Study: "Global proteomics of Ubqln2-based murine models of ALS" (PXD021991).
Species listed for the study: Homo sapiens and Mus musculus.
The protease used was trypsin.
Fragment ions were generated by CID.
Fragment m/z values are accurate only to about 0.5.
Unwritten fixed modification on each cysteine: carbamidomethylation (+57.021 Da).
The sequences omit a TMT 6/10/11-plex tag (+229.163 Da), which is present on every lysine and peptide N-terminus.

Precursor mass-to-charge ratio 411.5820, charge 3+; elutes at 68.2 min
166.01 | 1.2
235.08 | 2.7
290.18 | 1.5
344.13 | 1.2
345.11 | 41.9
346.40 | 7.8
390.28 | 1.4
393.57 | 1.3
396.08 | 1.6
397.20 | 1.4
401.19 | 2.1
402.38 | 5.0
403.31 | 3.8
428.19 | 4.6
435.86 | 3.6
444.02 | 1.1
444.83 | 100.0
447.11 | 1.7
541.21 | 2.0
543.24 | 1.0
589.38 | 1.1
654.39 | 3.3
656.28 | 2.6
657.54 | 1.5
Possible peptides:
#1 DPHLLPGVR - high, 99%
Theoretical neutral mass: 1231.7240 Da | Precursor error: +0.1 ppm | Explained intensity: 78% | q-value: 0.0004 | Observed mass: 1231.724 Da | Order taken from the database: P2-H3, P6-R9
Marked peaks: 345.11 (b1), 428.19 (y4), 444.83 (y8²⁺), 541.21 (y5), 654.39 (y6)